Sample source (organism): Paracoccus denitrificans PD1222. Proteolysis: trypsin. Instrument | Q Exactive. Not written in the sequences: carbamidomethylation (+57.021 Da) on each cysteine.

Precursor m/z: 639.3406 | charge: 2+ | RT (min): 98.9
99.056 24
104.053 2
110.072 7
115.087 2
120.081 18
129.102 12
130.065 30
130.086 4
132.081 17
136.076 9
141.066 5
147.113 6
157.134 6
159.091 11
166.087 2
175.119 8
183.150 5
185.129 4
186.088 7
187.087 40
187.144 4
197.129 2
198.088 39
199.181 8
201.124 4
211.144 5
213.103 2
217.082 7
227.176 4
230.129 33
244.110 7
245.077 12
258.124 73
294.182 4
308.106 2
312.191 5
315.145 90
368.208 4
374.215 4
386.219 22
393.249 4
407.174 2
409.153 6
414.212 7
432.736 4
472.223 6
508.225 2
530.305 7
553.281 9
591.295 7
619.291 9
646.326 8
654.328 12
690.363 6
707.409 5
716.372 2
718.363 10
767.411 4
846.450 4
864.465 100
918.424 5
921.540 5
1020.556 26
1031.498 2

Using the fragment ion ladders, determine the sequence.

The neutral mass is 1276.667 Da for the 2+ precursor at m/z 639.3406.

y-ion series, C-terminus onward, starting at 19.018 (water plus a proton):
y1 147.113: +128.095 = K
y3 393.249: +246.136 = possibly F + V
y4 553.281: +160.032 = C(+57.02)
y5 654.328: +101.047 = T
y6 767.411: +113.083 = L/I
y7 864.465: +97.054 = P
y? 1020.556: +156.091 = possibly R, or G + V
Delta (MH+ - last y): 257.12 = possibly A + W, or E + K, or E + Q

b ladder (N-terminus first), start = proton (1.007):
b2 258.124: +257.117 = possibly A + W, or E + Q
b3 315.145: +57.021 = G
b4 414.212: +99.067 = V

Reading, N- to C-terminus: [257.117]GVPLTC[246.136]K (unresolved stretches are given as masses). Mass does not tell L from I, so L stands for either.

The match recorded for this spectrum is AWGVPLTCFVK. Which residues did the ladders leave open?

- AW: calculated 257.116, observed 257.117
- FV: calculated 246.137, observed 246.136
Peptide mass: 1276.664 Da (calculated).

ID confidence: 99%
Peak identities: 864.465 [y7]; 315.145 [b3]; 258.124 [b2]; 230.129 [a2]; 1020.556 [y9]; 386.219 [a4]; 120.081 [immonium F]; 654.328 [y5]; 129.102 [y1-H2O]; 159.091 [immonium W]; 718.363 [int. PLTCFV]; 619.291 [int. PLTCF]; 553.281 [y4]; 414.212 [b4]; 244.110 [int. WG]; 409.153 [int. TCF]; 147.113 [y1]; 472.223 [int. PLTC]; 211.144 [int. PL]; 312.191 [int. PLT]; 183.150 [int. PL-CO]; 767.411 [y6]; 393.249 [y3]; 432.736 [y7(2+)]; 294.182 [int. PLT-H2O]; 130.086 [y1-NH3]; 846.450 [y7-H2O]; 197.129 [int. VP]; 308.106 [int. CF]; 508.225 [int. TCFV]; 407.174 [int. CFV]